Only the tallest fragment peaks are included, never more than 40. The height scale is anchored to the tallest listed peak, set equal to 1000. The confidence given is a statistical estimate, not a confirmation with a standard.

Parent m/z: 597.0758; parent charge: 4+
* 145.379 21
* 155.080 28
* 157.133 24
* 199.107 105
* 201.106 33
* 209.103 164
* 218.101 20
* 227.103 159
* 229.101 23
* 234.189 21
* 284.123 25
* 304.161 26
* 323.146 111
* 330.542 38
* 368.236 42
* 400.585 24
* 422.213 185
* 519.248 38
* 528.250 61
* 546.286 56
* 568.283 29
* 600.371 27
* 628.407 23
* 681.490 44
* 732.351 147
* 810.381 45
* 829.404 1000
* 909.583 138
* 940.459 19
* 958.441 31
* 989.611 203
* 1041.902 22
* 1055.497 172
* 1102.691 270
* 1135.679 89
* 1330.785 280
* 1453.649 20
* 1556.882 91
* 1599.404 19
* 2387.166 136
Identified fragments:
  304.161 y2+
  546.286 y4+
  732.351 y6+
  829.404 y7+
  958.441 y8+
  1055.497 y9+
  528.250 y9++
  209.103 b2+
  323.146 b3+
  422.213 b4+
  989.611 b7+
  330.542 b7+++
  1102.691 b8+
  368.236 b8+++
  600.371 b9++
  400.585 b9+++
  1330.785 b10+
  1556.882 b12+
  519.248 y9-H2O++
  155.080 int. PG
  199.107 int. PE-CO
  201.106 int. PM-CO
  227.103 int. PE
  229.101 int. PM
  284.123 int. EPG
  681.490 int. PLK[+229.1629]L
  909.583 int. PLK[+229.1629]LPM
Peptide matches:
1. AHNVPLK[+229.1629]LPMPEPGELEER, secure
Chemical formula: C103[13C]4H174N27[15N]O31S
Mass error: +0.7 ppm
Matched intensity: 88%
Observed mass: 2384.274 Da
Order not shown by the fragments: A1-H2, P5-K7, G14-E15, L16-E17, E18-R19

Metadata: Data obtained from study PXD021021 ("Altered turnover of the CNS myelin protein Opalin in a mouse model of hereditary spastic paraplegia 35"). Sample organism: Mus musculus. Experimental condition: material: brain myelin; mixed conditions: wild type and FA2H knockout at 6, 13 and 17 months. Cleaved with trypsin. Note that the instrument was LTQ Orbitrap Velos. Fragment peaks have been charge-reduced to 1+ wherever their charge could be determined.